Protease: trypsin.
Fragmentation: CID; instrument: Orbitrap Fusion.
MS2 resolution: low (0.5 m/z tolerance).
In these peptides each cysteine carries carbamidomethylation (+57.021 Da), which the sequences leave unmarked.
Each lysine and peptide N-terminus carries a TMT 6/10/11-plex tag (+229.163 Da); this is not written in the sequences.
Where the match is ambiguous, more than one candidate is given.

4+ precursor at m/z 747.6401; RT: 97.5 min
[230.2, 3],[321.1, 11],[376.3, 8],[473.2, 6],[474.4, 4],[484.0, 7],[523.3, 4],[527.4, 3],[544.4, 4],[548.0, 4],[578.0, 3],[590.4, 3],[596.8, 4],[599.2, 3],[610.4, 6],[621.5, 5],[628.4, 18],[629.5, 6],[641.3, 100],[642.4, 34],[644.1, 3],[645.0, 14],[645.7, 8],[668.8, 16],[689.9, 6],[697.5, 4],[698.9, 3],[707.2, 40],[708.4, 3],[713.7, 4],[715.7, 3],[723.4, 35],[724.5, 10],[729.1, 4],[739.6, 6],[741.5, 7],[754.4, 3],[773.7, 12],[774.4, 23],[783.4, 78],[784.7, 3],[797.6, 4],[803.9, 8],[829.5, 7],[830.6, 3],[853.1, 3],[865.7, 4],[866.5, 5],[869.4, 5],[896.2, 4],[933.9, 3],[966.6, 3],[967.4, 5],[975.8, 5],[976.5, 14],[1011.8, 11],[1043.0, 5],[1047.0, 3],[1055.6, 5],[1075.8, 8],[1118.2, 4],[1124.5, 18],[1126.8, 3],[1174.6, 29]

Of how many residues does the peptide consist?
Its length is 27 residues.

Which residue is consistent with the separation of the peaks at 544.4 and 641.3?
That is a gap of 96.9, so it matches proline (P) (residue mass 97.1).

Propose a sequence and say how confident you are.
LIATLPGAAGYQAHHMAADDIPASNPR, probability 99%

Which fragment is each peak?
321.1 (y6 2+), 473.2 (y4), 527.4 (b3), 544.4 (y5), 610.4 (b4-H2O), 628.4 (b4), 629.5 (b4 isotope), 641.3 (y6), 642.4 (y6 isotope), 645.0 (b17 3+ or y18-H2O 3+), 668.8 (b18 3+ or y19-H2O 3+), 707.2 (b19 3+), 723.4 (b5-H2O), 724.5 (b5-H2O isotope), 729.1 (b13 2+), 741.5 (b5), 754.4 (y7), 783.4 (b21 3+), 797.6 (b14 2+), 869.4 (y8), 966.6 (b8), 1011.8 (y19 2+), 1047.0 (y20 2+), 1055.6 (y10), 1075.8 (y21 2+), 1124.5 (y22 2+), 1174.6 (b21 2+)

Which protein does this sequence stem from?
Uncharacterized protein (PAPYR_5081, A0ABQ8UQP4), residues 82 to 108.